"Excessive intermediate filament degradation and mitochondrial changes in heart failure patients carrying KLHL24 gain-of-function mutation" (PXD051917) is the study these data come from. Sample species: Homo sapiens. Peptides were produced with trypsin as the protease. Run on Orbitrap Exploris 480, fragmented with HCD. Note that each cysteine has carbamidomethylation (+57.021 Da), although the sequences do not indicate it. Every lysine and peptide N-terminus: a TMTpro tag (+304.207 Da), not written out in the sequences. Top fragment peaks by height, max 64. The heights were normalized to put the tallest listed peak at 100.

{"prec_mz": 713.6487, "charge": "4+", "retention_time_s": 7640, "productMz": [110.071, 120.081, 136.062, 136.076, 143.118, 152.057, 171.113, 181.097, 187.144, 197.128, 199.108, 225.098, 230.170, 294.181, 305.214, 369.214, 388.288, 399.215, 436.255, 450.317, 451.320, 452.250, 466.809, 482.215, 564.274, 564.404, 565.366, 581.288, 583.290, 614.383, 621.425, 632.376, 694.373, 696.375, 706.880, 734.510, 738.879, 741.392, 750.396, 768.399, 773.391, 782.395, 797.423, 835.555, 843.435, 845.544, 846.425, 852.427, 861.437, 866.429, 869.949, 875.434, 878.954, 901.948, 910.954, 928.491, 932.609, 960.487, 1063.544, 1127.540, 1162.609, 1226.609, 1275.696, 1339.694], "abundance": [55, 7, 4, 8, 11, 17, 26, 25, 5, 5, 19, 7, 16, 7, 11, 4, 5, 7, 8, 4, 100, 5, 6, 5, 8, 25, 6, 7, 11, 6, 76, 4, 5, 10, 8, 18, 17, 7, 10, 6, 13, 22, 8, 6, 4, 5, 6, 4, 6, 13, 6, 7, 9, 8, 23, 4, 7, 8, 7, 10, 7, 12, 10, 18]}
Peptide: M[Oxidation]MITSQDVLHSWAVPTLGLK (low, 55%) / MM[Oxidation]ITSQDVLHSWAVPTLGLK (low, 40%)
Same sequence; the site is what is uncertain.
From protein: Cytochrome c oxidase subunit 2 (MT-CO2, P00403) | Organism: Homo sapiens | Precursor neutral mass: 2850.566 Da
Annotated peaks, taking the likeliest candidate: 451.320 -> y1, 621.425 -> y3, 110.071 -> Imm-H, 171.113 -> int. AV, 181.097 -> int. PT-H2O, 564.404 -> y2, 910.954 -> b13++, 782.395 -> b11++, 199.108 -> int. PT, 1339.694 -> b9, 734.510 -> y4, 738.879 -> b10++, 773.391 -> b11-H2O++, 1226.609 -> b8, 143.118 -> int. AV-CO, 305.214 -> cleaved tag, 583.290 -> b2, 696.375 -> b3, 1127.540 -> b7, 1275.696 -> b9-CH4SO, 960.487 -> b14++, 797.423 -> b4, 901.948 -> b13-H2O++, 225.098 -> int. HS, 875.434 -> b12++, 932.609 -> y6, 1063.544 -> b7-CH4SO, 1162.609 -> b8-CH4SO, 835.555 -> y5, 466.809 -> y6++, 482.215 -> int. HSWA, 197.128 -> int. VP, 452.250 -> b1, 369.214 -> int. AVPT, 632.376 -> b3-CH4SO